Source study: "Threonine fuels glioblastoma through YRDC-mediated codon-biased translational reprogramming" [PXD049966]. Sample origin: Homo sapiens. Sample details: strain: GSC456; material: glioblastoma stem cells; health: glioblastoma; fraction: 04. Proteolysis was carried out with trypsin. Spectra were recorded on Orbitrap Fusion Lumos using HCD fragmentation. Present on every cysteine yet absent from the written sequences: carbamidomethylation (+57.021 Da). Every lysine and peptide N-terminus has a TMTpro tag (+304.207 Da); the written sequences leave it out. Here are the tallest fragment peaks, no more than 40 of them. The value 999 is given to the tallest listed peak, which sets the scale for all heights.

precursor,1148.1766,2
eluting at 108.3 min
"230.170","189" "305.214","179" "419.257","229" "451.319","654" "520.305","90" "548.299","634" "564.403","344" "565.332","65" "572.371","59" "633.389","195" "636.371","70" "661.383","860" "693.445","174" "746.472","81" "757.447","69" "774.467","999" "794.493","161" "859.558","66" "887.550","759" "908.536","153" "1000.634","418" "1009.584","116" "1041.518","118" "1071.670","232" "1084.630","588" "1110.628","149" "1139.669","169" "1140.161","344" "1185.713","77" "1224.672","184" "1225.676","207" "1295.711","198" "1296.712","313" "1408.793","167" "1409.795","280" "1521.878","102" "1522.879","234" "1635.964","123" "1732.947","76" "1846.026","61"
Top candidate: NEIIILANTTNTELK
ID confidence: 0.99
Alternative assignments: none close
Molecular formula: C89[13C]14H177N21[15N]4O32 | Theoretical neutral mass: 2294.3343 Da | Precursor error: +1.9 ppm | Explained intensity: 84% | Bond coverage: 14 of 14 | Precursor neutral mass: 2294.339 Da
Peak assignments: {"774.467": "b4", "661.383": "b3", "887.550": "b5", "451.319": "y1", "548.299": "b2", "1000.634": "b6", "564.403": "y2", "1140.161": "precursor-NH3(2+) isotope", "1296.712": "y9 isotope", "1409.795": "y10 isotope", "1071.670": "b7", "419.257": "b1", "1225.676": "y8 isotope", "1295.711": "y9", "633.389": "a3", "1224.672": "y8", "305.214": "tag ion", "693.445": "y3", "1139.669": "precursor-NH3(2+)", "1408.793": "y10", "794.493": "y4", "908.536": "y5", "1110.628": "y7", "1009.584": "y6", "1521.878": "y11", "520.305": "a2", "746.472": "a4", "1185.713": "b8", "757.447": "b4-NH3", "859.558": "a5"}